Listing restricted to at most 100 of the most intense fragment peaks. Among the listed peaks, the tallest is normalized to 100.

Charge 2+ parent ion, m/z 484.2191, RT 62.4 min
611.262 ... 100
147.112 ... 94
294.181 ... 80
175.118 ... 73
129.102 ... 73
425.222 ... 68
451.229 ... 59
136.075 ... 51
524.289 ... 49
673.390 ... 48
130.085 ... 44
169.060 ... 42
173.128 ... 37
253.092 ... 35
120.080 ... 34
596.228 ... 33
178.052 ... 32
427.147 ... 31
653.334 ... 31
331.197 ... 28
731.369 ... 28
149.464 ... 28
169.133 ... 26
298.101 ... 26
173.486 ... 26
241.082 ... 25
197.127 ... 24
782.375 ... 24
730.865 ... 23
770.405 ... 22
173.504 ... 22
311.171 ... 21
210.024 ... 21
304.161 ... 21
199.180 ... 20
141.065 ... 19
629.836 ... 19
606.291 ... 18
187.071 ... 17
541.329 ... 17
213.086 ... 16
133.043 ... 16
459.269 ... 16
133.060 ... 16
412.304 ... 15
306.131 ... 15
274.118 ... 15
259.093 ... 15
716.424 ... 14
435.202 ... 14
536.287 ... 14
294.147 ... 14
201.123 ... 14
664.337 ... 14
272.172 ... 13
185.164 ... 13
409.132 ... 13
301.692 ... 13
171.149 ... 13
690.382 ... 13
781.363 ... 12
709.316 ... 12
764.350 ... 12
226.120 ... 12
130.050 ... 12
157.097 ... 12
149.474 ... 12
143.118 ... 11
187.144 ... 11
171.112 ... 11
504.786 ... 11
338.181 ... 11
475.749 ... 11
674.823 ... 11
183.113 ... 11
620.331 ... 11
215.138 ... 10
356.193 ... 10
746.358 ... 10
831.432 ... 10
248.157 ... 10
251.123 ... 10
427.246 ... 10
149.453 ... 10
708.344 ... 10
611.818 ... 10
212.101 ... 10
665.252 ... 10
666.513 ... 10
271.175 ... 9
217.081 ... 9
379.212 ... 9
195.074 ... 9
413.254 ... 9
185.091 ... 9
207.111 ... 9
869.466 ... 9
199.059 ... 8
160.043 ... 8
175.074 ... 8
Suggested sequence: EGGLC[Carbamidomethyl]FER
ID confidence: 98%
Chemical formula: C40H62N12O14S; Precursor error: +0.8 ppm; Share of listed intensity explained: 18%; Cleavages seen: 5 of 7; Source protein: SPRY domain-containing SOCS box protein 2 (Spsb2, O88838); Residues: 61-68; Species: Mus musculus; Residues whose order the peaks leave open: E1-G2, G3-L4
Explained peaks: 611.262: y4, 175.118: y1, 451.229: y3, 169.060: b2-H2O, 120.080: F immonium, 304.161: y2, 187.071: b2, 133.043: C(cam) immonium, 306.131: y4++, 781.363: y6
Apparently also in the isolation window: EGEEVMFK [z=2] - 147.112: y1, 294.181: y2, 425.222: y3, 524.289: y4, 653.334: y5, 782.375: y6

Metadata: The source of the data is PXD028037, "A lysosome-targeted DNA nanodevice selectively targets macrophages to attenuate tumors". organism=Mus musculus. Enzymatic digestion was performed using trypsin. Spectra were recorded on Orbitrap Fusion Lumos using HCD fragmentation.